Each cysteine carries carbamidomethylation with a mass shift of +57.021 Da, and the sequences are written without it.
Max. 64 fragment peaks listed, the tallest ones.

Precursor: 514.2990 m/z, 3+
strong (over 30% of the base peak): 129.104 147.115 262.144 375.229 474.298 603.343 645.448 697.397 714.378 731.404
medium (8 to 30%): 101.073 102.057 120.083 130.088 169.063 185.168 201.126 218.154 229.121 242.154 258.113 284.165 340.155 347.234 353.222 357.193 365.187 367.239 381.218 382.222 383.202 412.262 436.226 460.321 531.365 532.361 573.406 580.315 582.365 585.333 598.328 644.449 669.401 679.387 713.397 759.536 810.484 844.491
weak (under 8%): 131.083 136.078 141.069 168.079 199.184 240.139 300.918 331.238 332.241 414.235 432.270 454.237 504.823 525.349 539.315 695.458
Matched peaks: 101.073 -> Q immonium; 102.057 -> E immonium; 129.104 -> y1-H2O; 130.088 -> y1-NH3; 147.115 -> y1; 201.126 -> EV-CO internal; 229.121 -> EV internal; 242.154 -> LQ internal; 258.113 -> QE internal; 262.144 -> y2; 284.165 -> PSV internal; 375.229 -> y3; 412.262 -> KPSV internal; 474.298 -> y4; 580.315 -> b6-H2O; 585.333 -> y5-H2O; 598.328 -> b6; 603.343 -> y5; 669.401 -> a7; 679.387 -> b7-H2O; 697.397 -> b7; 713.397 -> y6-H2O; 714.378 -> y6-NH3; 731.404 -> y6; 810.484 -> b8; 844.491 -> y7
Proposed sequence: DGLKPSVLQEVLDK (firm, 99%)
Calculated monoisotopic mass: 1539.8508 Da; Intensity explained: 63%; Bond coverage: 8 of 13; Precursor neutral mass: 1539.875 Da

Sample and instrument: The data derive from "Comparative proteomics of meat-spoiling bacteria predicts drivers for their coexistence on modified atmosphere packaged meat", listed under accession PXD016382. Five meat-spoiling bacteria (Brochothrix thermosphacta and four lactic acid bacteria of the genera Carnobacterium and Leuconostoc) were grown in a meat simulation medium under constant aeration with air, 100% N2, 30% CO2/70% O2 or 30% CO2/70% N2. The study asks how oxygen and carbon dioxide reshape each species' proteome, using label-free quantitative proteomics of exponential-phase cells from triplicate cultures. Sample conditions: material: bacterial cells; medium: meat simulation medium; time: exponential growth phase. Proteolytic enzyme: trypsin. How were the spectra acquired? On Q Exactive HF-X, using HCD.